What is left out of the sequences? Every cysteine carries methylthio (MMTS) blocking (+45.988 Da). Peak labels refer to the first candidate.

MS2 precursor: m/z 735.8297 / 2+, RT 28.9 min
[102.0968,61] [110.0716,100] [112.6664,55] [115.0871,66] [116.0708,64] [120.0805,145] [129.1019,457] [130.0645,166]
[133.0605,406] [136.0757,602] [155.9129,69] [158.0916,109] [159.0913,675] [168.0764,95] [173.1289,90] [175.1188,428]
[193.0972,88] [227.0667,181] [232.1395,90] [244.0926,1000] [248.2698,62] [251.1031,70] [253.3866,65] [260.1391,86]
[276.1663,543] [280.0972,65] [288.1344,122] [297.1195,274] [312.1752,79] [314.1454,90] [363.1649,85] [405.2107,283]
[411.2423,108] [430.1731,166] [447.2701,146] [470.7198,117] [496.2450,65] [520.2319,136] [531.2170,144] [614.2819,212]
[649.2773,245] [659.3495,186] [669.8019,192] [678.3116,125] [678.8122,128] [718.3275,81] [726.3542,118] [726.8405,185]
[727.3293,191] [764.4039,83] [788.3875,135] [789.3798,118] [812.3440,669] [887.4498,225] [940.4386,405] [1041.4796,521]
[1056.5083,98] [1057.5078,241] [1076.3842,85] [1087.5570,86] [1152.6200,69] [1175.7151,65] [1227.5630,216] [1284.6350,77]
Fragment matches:
244.0926,b2
159.0913,imm. W
812.3440,y6
136.0757,imm. Y
276.1663,y2
1041.4796,y8
175.1188,y1
940.4386,y7
405.2107,y3
649.2773,y5
1227.5630,y9
614.2819,y9 2+
669.8019,y10-NH3 2+
727.3293,prec-NH3 2+
227.0667,b2-NH3
430.1731,b3
531.2170,b4
520.2319,y4
678.8122,y10 2+ 13C
678.3116,y10 2+
288.1344,int. WT
470.7198,y7 2+
158.0916,y1-NH3
260.1391,int. WT-CO
Candidate peptides:
* DQWTKYEDETR (99%)
PTMs: none; Monoisotopic mass: 1469.6423 Da; Mass error: +1.7 ppm; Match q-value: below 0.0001; Protein's organism: Diaphorina citri; Observed mass: 1469.645 Da

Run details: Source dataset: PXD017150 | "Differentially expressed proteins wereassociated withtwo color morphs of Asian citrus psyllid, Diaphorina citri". Material from Diaphorina citri was analysed. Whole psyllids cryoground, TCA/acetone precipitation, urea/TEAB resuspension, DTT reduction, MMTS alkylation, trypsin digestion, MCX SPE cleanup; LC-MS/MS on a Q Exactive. Enzymatic digestion was performed using trypsin. Instrument for these spectra: Q Exactive.